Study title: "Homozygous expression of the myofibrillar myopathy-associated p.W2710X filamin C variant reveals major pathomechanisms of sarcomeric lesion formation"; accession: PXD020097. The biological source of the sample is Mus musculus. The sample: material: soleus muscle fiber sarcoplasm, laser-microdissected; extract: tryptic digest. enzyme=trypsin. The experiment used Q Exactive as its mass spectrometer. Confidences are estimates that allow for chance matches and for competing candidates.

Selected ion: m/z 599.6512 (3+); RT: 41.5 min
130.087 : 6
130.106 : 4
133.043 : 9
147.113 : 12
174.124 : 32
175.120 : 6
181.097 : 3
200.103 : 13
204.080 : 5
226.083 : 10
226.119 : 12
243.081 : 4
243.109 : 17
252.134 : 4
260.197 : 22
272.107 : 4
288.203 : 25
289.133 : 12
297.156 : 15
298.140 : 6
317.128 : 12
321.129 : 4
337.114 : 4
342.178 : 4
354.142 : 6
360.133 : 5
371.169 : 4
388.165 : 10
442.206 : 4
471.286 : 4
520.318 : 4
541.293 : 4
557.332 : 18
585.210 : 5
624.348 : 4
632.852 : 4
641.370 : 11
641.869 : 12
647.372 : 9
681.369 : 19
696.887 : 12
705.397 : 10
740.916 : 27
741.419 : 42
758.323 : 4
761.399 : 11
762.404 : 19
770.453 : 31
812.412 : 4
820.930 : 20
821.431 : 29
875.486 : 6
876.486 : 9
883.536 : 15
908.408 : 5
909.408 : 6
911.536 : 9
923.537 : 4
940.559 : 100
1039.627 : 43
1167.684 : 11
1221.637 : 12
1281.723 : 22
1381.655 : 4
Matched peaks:
y9 940.559
y10 1039.627
y14 2+ M+1 741.419
y7 770.453
y15 2+ M+1 821.431
y14 2+ 740.916
y2 260.197
y12 1281.723
y15 2+ 820.930
y5 557.332
internal QN 243.109
y8 883.536
internal AQ 200.103
y12 2+ M+1 641.869
y1 147.113
a2 289.133
b2 317.128
y13-NH3 2+ 696.887
y11 1167.684
y12 2+ 641.370
y13 2+ 705.397
b3 388.165
Imm-C(cam) 133.043
internal PAE 298.140
y1-NH3 130.087
internal C[Carbamidomethyl]AQ 360.133
internal AQNQ 442.206
y9-NH3 923.537
y15-NH3 2+ 812.412
y10 2+ 520.318
y12-NH3 2+ 632.852
b6 758.323
internal QNQ 371.169
internal NQV 342.178
Call: [Carbamidomethyl]-VC[Carbamidomethyl]AQNQVGIGRPAELK
Certainty: good
Chemical formula: C75H129N25O24S
Calculated mass: 1795.9363 Da
Backbone bonds with an ion: 12 of 15
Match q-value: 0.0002
From protein: Titin (Ttn, A2ASS6)
Taxon: Mus musculus
Precursor neutral mass: 1795.932 Da